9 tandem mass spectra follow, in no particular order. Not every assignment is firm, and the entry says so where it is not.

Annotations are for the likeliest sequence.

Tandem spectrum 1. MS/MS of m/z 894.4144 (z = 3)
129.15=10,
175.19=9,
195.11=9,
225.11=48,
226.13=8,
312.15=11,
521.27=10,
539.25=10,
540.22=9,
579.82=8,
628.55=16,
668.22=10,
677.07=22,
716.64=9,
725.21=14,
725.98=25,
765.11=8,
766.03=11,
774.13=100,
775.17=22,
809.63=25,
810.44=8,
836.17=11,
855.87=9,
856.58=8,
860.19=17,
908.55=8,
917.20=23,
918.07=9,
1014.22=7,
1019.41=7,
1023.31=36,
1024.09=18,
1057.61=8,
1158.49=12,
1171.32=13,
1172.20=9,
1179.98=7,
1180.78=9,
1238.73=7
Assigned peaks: no assignments
Peptide call: no reliable match

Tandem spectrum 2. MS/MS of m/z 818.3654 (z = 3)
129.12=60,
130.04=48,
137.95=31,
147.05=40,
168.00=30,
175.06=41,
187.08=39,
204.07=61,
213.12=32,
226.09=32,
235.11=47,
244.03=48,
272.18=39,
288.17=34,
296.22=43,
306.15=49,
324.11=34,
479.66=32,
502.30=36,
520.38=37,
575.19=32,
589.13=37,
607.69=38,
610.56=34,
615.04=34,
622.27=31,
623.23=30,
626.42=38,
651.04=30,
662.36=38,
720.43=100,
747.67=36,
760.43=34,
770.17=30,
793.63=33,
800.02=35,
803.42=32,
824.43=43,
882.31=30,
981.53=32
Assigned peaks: no assignments
Peptide call: no reliable match

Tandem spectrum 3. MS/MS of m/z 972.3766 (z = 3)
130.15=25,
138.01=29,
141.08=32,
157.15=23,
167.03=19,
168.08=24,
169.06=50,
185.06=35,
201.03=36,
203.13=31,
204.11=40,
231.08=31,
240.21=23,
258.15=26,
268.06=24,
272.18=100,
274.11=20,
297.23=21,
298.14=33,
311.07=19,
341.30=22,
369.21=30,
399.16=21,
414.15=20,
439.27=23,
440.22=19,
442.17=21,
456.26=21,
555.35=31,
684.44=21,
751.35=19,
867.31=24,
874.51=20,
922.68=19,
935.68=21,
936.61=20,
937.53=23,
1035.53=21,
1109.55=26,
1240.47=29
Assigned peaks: no assignments
Peptide call: unidentified

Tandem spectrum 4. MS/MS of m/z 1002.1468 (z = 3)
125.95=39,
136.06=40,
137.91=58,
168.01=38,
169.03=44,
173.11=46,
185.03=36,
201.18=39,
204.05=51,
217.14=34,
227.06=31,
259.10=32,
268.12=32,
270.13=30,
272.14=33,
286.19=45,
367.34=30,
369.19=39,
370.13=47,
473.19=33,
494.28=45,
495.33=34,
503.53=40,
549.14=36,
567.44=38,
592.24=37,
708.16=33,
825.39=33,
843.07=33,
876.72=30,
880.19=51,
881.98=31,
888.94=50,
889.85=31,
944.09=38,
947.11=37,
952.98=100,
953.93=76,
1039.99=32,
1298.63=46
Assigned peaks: no assignments
Peptide call: no confident match

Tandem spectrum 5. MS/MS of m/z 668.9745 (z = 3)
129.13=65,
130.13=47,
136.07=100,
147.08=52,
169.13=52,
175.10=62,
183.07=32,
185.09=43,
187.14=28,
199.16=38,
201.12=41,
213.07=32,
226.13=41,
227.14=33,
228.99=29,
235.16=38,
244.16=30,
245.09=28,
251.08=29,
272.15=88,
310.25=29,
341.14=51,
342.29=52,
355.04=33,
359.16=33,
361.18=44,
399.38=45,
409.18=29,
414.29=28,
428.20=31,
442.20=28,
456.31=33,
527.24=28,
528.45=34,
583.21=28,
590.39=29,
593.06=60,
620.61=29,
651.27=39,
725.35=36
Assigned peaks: no assignments
Peptide call: unassigned

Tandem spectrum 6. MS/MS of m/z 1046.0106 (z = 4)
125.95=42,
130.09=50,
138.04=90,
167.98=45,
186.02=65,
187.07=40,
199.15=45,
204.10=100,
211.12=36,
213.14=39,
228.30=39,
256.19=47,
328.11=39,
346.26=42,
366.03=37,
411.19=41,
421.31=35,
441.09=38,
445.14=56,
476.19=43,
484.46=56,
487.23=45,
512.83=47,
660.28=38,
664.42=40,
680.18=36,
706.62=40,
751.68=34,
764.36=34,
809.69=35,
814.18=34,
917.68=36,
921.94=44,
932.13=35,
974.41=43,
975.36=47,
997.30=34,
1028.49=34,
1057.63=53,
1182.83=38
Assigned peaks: no assignments
Peptide call: no reliable match

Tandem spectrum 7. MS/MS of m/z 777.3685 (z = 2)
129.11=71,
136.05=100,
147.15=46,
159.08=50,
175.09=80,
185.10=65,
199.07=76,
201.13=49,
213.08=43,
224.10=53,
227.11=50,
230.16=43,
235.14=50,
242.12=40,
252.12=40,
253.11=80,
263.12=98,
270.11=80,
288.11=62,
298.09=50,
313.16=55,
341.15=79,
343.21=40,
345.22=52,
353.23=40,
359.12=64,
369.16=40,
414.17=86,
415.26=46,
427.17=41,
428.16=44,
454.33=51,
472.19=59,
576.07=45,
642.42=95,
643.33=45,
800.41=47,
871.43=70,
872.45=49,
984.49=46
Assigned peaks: y1-H2O = 129.11 | y1 = 147.15 | b2-H2O = 199.07 | b3-H2O = 270.11 | b3 = 288.11 | b4-H2O = 341.15 | y3 = 345.22 | b4 = 359.12 | y4-H3PO4 = 414.17 | b5 = 472.19 | y6-H3PO4 = 642.42 | y8-H3PO4 = 800.41 | y9-H3PO4 = 871.43 | y9-H3PO4+i = 872.45 | y10-H3PO4 = 984.49
Peptide call: ESAALLASAPMS[+79.9663]PTK
Probability correct: 0.95
Molecular formula: C63H109N16O25PS
Error: +1.1 ppm
Backbone bonds with an ion: 5 of 14
From protein: Sodium channel modifier 1 (Scnm1, Q8K136)
Protein's organism: Mus musculus

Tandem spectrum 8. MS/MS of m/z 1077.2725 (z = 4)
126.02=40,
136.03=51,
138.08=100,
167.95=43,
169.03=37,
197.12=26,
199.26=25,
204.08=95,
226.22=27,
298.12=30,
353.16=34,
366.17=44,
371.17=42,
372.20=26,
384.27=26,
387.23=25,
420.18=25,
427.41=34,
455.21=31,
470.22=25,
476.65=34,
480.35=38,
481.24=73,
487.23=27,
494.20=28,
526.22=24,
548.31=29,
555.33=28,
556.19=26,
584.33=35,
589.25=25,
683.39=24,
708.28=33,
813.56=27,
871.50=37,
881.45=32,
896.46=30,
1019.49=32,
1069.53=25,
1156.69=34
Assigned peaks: no assignments
Peptide call: no confident match

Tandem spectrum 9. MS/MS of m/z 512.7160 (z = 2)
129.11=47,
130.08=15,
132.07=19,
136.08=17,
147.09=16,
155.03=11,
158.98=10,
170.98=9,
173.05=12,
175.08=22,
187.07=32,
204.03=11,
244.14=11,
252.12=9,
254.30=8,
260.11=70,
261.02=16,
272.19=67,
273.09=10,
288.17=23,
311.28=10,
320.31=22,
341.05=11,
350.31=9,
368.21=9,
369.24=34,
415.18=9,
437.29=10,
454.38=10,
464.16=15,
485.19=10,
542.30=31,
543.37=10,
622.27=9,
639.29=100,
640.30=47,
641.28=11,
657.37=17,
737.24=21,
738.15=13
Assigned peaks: immonium W = 158.98 | y1 = 175.08 | a2 = 260.11 | y2 = 272.19 | b2 = 288.17 | y7^2 = 369.24 | y5-H3PO4 = 485.19 | y6-H3PO4 = 542.30 | y6-H3PO4+i = 543.37 | y6-H2O = 622.27 | y7-H3PO4 = 639.29 | y6 = 640.30 | y6+i = 641.28 | y7 = 737.24 | y7+i = 738.15
Peptide call: TWPGSGS[+79.9663]PR
Probability correct: 0.95
Molecular formula: C41H62N13O16P
Error: -0.1 ppm
Backbone bonds with an ion: 4 of 8
From protein: Diacylglycerol kinase theta (Dgkq, Q6P5E8)
Protein's organism: Mus musculus

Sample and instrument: In terms of species, the sample is from Mus musculus. The instrument in this experiment was Orbitrap Fusion Lumos. Fragment masses are of low resolution, good to about 0.5 m/z.